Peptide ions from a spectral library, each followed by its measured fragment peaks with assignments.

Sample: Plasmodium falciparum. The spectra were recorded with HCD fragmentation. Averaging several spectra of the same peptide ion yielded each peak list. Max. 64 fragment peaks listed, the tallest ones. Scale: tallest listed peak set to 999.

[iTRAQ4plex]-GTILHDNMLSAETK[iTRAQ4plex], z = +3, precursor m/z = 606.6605
145.109	66	tag ion
253.093	58	int(HD)
270.144	32	?
287.183	31	?
291.215	228	y1
303.179	52	b2
333.706	141	b5^2
344.241	33	?
348.236	45	?
349.126	29	?
350.111	37	?
367.136	49	int(HDN)
372.237	64	?
372.272	33	?
388.267	86	a3
390.724	28	?
391.220	326	b6^2
392.262	497	y2
398.252	36	b3-H2O
400.268	81	?
416.262	252	b3
425.730	118	?
434.243	170	?
439.235	99	b7-H2O^2
439.728	165	b7-NH3^2
446.773	47	?
447.239	29	?
447.741	40	?
448.241	999	b7^2
459.316	26	?
475.762	59	?
485.358	26	?
491.250	49	?
499.763	72	?
501.352	78	a4
503.295	108	y3-H2O
504.756	38	b8-H2O^2
511.295	77	?
513.352	106	?
513.762	320	b8^2
521.305	162	y3
529.346	437	b4
547.792	58	?
556.308	41	?
570.301	65	b9^2
575.340	46	?
584.346	290	?
592.343	301	y4
596.305	41	?
597.336	100	?
600.658	54	precursor-H2O^3
600.987	108	precursor-NH3^3
604.813	147	b10-H2O^2
613.820	37	b10^2
626.436	84	?
645.318	33	y10^2
661.364	45	y5-H2O
666.404	45	b5
679.374	738	y5
781.432	44	b6
792.459	207	y6
820.451	44	?
895.476	30	b7
923.500	36	y7
ID confidence: 0.99

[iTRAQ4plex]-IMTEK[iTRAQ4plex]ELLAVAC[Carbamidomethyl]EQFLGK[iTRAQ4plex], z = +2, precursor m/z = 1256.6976
110.071	127	?
136.076	64	?
145.108	346	tag ion
145.114	74	?
173.517	180	?
175.108	89	?
175.119	66	?
228.183	171	?
230.199	93	a1
232.075	68	int(AC[Carbamidomethyl])
258.194	200	b1
291.216	743	y1
301.198	78	?
348.238	999	y2
388.269	137	?
389.234	97	b2
402.248	95	int(EK[iTRAQ4plex])
404.302	104	?
418.139	125	int(C[Carbamidomethyl]EQ)
425.760	68	?
461.322	632	y3
472.273	123	b3-H2O
487.264	83	?
521.325	64	?
567.328	101	?
572.354	83	?
608.390	607	y4
619.327	179	b4
623.872	68	?
659.391	323	b9^2
708.925	153	b10^2
719.426	86	y5-NH3
736.448	178	y5
762.370	78	?
762.470	66	?
762.871	84	?
816.424	103	?
819.416	99	?
863.530	89	a5
865.491	103	y6
891.526	382	b5
947.544	145	y14^2
953.014	109	b14^2
992.572	87	a6
1003.538	68	b6-NH3
1020.569	609	b6
1025.525	232	y7
1056.554	71	?
1062.586	157	y16^2
1096.564	452	y8
1105.656	76	a7
1128.105	101	y17^2
1133.648	510	b7
1195.633	247	y9
1226.157	86	?
1246.738	396	b8
1248.188	279	precursor-NH3^2
1266.653	303	?
1316.762	69	?
1317.772	325	b9
1379.756	135	y11
1416.836	221	b10
1487.870	76	b11
1493.833	103	?
ID confidence: 0.99

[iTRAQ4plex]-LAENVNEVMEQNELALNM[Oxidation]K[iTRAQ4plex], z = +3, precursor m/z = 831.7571
101.071	103	imm Q
102.055	198	imm E
104.053	116	imm M
110.072	224	?
129.103	171	?
136.076	577	?
145.109	338	tag ion
147.113	84	?
159.092	208	?
175.120	119	?
183.150	88	?
201.124	81	?
211.145	85	?
216.099	111	?
226.083	144	?
228.136	86	?
228.182	78	?
229.156	261	?
240.099	85	?
241.083	82	?
244.094	214	?
245.078	85	?
259.094	125	?
289.163	138	?
291.217	999	y1
292.179	90	?
353.183	92	?
374.253	85	y2-CH4SO
388.269	184	?
404.302	189	?
405.261	125	?
428.302	83	?
457.741	139	?
458.275	91	b3
461.325	364	?
476.301	112	?
485.323	133	?
488.296	150	y3-CH4SO
524.270	217	?
544.318	82	a4
545.325	102	?
552.294	157	y3
572.318	292	b4
595.307	277	?
601.382	125	y4-CH4SO
647.405	164	?
665.379	133	y4
666.340	134	y10-H2O^2
671.387	274	b5
672.415	135	y5-CH4SO
718.444	95	?
720.385	80	?
736.419	163	y5
770.969	87	?
785.429	148	b6
785.505	106	y6-CH4SO
849.504	99	y6
909.374	84	?
914.472	413	b7
993.507	78	?
1008.445	100	?
1013.546	231	b8
1122.547	78	?
1174.524	92	?
ID confidence: 0.99